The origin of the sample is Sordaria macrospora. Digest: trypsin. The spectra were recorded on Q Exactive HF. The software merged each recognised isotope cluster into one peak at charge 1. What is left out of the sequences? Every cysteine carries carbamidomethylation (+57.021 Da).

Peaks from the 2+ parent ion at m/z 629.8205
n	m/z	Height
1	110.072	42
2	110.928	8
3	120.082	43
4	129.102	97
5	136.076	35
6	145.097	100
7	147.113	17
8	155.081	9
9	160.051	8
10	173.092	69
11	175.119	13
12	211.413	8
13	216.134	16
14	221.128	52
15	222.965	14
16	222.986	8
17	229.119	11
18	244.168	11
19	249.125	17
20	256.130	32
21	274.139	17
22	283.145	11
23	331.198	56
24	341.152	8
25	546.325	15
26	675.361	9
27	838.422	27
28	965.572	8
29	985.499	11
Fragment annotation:
mz,ion
147.11,y1
331.20,y3
546.33,y5
675.36,y6
838.42,y7
985.50,y8
173.09,b2
274.14,b3
129.10,y1-18
216.13,y2-18
155.08,b2-18
256.13,b3-18
145.10,a2
221.13,internal TF-28
249.13,internal TF
120.08,imm F
136.08,imm Y
Top hit: TATFYESKPSK
Assignment confidence: 0.99
Modified residues: none
Monoisotopic mass: 1257.6241 Da
Precursor error: +1.8 ppm
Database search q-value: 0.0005
Protein match: Glucose-methanol-choline oxidoreductase N-terminal domain-containing protein (SMACR_06860, A0A8S8Z9Q7)
Protein's organism: Sordaria macrospora
Observed mass: 1257.626 Da
Residues the ladder does not order: T1-A2, S7-K8, P9-S10